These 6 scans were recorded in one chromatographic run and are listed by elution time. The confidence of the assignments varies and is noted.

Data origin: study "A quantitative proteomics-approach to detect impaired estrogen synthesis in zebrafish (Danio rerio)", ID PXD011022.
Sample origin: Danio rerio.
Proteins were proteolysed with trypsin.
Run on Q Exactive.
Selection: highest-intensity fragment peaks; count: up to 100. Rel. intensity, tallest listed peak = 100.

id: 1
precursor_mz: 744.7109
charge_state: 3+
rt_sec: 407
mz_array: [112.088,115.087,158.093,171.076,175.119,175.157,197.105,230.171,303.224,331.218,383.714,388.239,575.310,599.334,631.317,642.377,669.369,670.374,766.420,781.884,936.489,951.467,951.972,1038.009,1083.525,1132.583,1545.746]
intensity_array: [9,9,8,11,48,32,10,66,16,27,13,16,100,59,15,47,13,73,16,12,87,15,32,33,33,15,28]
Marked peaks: 112.088 (immonium R-NH3) | 158.093 (y_1-NH3) | 171.076 (int P[+15.9949]G) | 175.119 (y_1) | 230.171 (tag ion) | 303.224 (a_1) | 331.218 (b_1) | 383.714 (y_8(2+)) | 388.239 (b_2) | 575.310 (y_12(2+)) | 599.334 (b_5) | 642.377 (a_6) | 669.369 (y_7) | 670.374 (b_6) | 766.420 (y_8) | 781.884 (y_16(2+)) | 936.489 (y_10) | 951.467 (y_21(2+)) | 951.972 (y_21(2+) iso1) | 1083.525 (b_10) | 1132.583 (y_12-NH3) | 1545.746 (b_15-H2O)
Possible peptides:
1. [+229.1629]-TGPGGAP[+15.9949]GQDGRP[+15.9949]GPP[+15.9949]GPVGAR [long shot]

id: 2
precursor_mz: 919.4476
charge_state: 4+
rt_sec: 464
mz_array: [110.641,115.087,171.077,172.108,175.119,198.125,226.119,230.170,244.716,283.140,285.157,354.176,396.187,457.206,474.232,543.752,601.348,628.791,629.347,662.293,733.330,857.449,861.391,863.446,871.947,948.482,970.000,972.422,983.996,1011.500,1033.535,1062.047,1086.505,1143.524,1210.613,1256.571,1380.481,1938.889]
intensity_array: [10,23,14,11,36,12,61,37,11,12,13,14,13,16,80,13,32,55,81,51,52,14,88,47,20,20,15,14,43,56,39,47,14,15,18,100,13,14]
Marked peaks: 171.077 (int P[+15.9949]G) | 175.119 (y_1) | 198.125 (int PQ-CO) | 226.119 (int PQ) | 230.170 (tag ion) | 283.140 (int GPQ) | 285.157 (int GAVG) | 354.176 (int PQGA) | 396.187 (int P[+15.9949]GPQ) | 457.206 (y_4-NH3) | 474.232 (y_4) | 543.752 (y_11(2+)) | 601.348 (a_5) | 628.791 (y_13(2+)) | 629.347 (b_5) | 662.293 (y_6) | 733.330 (y_7) | 861.391 (y_9) | 863.446 (b_14(2+)) | 948.482 (b_16(2+)) | 972.422 (y_10-NH3) | 983.996 (b_17(2+)) | 1011.500 (b_9) | 1033.535 (b_18(2+)) | 1062.047 (b_19(2+)) | 1086.505 (y_11) | 1143.524 (y_12) | 1256.571 (y_13)
Possible peptides:
1. [+229.1629]-GPSGTP[+15.9949]GPDGNK[+229.1629]GEP[+15.9949]GAVGPAGAP[+15.9949]GPQGAAGMP[+15.9949]GER [long shot]

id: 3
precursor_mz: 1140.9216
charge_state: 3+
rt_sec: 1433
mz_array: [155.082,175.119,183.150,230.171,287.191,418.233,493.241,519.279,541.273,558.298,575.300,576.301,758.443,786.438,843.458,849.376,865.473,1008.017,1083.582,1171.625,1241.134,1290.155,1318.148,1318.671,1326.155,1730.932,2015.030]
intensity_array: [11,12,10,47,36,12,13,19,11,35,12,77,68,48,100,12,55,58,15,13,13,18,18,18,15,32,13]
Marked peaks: -
Possible peptides: not identified

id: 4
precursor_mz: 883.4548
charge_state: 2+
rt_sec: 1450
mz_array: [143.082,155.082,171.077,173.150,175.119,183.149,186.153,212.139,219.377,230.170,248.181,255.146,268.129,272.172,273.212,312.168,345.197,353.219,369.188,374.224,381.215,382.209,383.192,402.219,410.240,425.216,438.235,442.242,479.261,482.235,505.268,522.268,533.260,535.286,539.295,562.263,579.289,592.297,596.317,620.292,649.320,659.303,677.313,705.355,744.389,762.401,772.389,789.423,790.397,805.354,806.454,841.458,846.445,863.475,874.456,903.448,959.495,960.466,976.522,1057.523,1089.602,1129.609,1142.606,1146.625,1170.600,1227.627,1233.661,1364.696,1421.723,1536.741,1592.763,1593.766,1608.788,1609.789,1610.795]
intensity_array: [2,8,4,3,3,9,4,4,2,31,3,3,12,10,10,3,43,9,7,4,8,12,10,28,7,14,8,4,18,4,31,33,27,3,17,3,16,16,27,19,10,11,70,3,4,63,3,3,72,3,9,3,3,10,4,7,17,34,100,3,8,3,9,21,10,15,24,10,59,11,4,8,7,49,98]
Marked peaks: 143.082 (int P[+15.9949]G-CO) | 155.082 (int GP) | 171.077 (int P[+15.9949]G) | 175.119 (y_1) | 230.170 (tag ion) | 255.146 (y_2-NH3) | 268.129 (int P[+15.9949]GP) | 272.172 (y_2) | 312.168 (y_3-NH3) | 345.197 (b_1) | 374.224 (a_2) | 381.215 (int LP[+15.9949]GP) | 402.219 (b_2) | 425.216 (y_4-NH3) | 438.235 (int P[+15.9949]GPIG) | 442.242 (y_4) | 505.268 (a_3) | 522.268 (y_5-NH3) | 533.260 (b_3) | 535.286 (int P[+15.9949]GPIGP) | 539.295 (y_5) | 579.289 (y_6-NH3) | 592.297 (a_4) | 596.317 (y_6) | 620.292 (b_4) | 649.320 (a_5) | 659.303 (b_5-H2O) | 677.313 (b_5) | 762.401 (a_6) | 772.389 (b_6-H2O) | 789.423 (y_8-NH3) | 790.397 (b_6) | 806.454 (y_8) | 846.445 (y_9-NH3) | 863.475 (y_9) | 874.456 (prec-H2O(2+)) | 903.448 (b_7) | 959.495 (y_10-NH3) | 960.466 (b_8) | 976.522 (y_10) | 1057.523 (b_9) | 1089.602 (y_11) | 1129.609 (y_12-NH3) | 1142.606 (a_10) | 1146.625 (y_12) | 1170.600 (b_10) | 1227.627 (b_11) | 1233.661 (y_13) | 1364.696 (y_14) | 1421.723 (y_15)
Possible peptides:
1. [+229.1629]-DGMSGLP[+15.9949]GPIGPP[+15.9949]GPR [likely]

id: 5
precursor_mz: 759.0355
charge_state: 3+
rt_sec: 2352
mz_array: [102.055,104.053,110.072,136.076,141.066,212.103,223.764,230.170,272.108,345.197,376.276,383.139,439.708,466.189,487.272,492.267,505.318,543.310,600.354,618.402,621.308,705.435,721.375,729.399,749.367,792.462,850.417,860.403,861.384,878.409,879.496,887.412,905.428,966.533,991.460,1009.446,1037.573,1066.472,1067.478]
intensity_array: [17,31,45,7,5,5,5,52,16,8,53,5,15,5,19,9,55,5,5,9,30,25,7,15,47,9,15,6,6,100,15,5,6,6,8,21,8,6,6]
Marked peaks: 102.055 (immonium E) | 104.053 (immonium M) | 230.170 (tag ion) | 345.197 (b_1) | 376.276 (y_1) | 492.267 (b_2) | 505.318 (y_2) | 618.402 (y_3) | 621.308 (b_3) | 705.435 (y_4) | 721.375 (a_4) | 749.367 (b_4) | 792.462 (y_5) | 850.417 (a_5) | 860.403 (b_5-H2O) | 861.384 (b_5-NH3) | 878.409 (b_5) | 879.496 (y_6) | 966.533 (y_7) | 1009.446 (b_6) | 1037.573 (y_8) | 1066.472 (b_7) | 1067.478 (b_7 iso1)
Possible peptides:
1. [+229.1629]-DFEQEMGTAASSSSLEK[+229.1629] [very likely]
Modifications: a TMT 6/10/11-plex tag on the N-terminus and a TMT 6/10/11-plex tag on K17
Share of listed intensity explained: 76%
Peptide ends: one end was not made by the enzyme

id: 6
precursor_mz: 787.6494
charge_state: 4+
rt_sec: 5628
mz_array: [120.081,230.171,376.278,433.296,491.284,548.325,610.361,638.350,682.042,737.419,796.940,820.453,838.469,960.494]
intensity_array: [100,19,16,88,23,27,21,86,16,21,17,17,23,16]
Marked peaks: 120.081 (immonium F) | 230.171 (tag ion) | 376.278 (y_1) | 433.296 (y_2) | 491.284 (b_3) | 548.325 (y_3) | 638.350 (b_4) | 737.419 (b_5) | 796.940 (y_11(2+)) | 820.453 (b_6-H2O) | 838.469 (b_6) | 960.494 (y_14(2+))
Possible peptides:
1. [+229.1629]-GFGFVTFENPDDAK[+229.1629]DALEGMN[+0.9840]GK[+229.1629] [very likely]
Modifications: a TMT 6/10/11-plex tag on the N-terminus, a TMT 6/10/11-plex tag on K14, deamidation on N21 and a TMT 6/10/11-plex tag on K23
Share of listed intensity explained: 93%
Protein: Cold-inducible RNA-binding protein A (cirbpa, Q566W6)
Species: Danio rerio